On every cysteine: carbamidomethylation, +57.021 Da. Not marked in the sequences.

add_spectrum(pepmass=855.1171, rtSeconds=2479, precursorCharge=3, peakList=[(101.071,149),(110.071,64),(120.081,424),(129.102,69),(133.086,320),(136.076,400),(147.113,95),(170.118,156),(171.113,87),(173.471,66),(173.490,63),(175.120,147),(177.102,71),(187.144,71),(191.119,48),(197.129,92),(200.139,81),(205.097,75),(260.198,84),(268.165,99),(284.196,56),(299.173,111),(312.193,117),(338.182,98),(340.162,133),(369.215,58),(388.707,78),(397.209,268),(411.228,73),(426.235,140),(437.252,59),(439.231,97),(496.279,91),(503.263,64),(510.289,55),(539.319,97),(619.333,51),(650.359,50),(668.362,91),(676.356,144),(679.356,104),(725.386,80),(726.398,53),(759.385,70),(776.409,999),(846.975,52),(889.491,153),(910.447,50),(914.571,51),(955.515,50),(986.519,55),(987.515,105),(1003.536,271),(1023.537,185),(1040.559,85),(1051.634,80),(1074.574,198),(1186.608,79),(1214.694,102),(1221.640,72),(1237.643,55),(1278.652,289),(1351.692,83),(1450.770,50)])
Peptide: VAQPK[hydroxyisobutyryl]NLEGYVGFANLPNQVYR - 85%
Error: +2.5 ppm; Intensity explained: 63%; Cleavages seen: 14 of 21; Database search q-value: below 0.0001; Source protein: Septin (Septin7, E9Q1G8); Taxon: Mus musculus; Precursor neutral mass: 2562.329 Da
Assigned peaks: y1 (175.12); y2 (338.18); y3 (437.25); y5 (679.36); y6 (776.41); y6 2+ (388.71); y7 (889.49); y8 (1003.54); y9 (1074.57); y10 (1221.64); y11 (1278.65); b2 (171.11); b3 (299.17); b9 (1023.54); b10 (1186.61); y6-NH3 (759.39); y8-NH3 (986.52); internal-GF-CO (177.10); internal-GF (205.10); internal-PK[hydroxyisobutyryl]-CO (284.20); internal-PK[hydroxyisobutyryl] (312.19); internal-PNQ (340.16); internal-PK[hydroxyisobutyryl]N (426.24); internal-NLPN (439.23); internal-PK[hydroxyisobutyryl]NL (539.32); internal-PK[hydroxyisobutyryl]NLE (668.36); internal-PK[hydroxyisobutyryl]NLEG (725.39); imm(Q) (101.07); imm(F) (120.08); imm(Y) (136.08)

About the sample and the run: This sample is of Mus musculus origin. Proteins were digested with trypsin. Acquisition: HCD on Q Exactive Plus.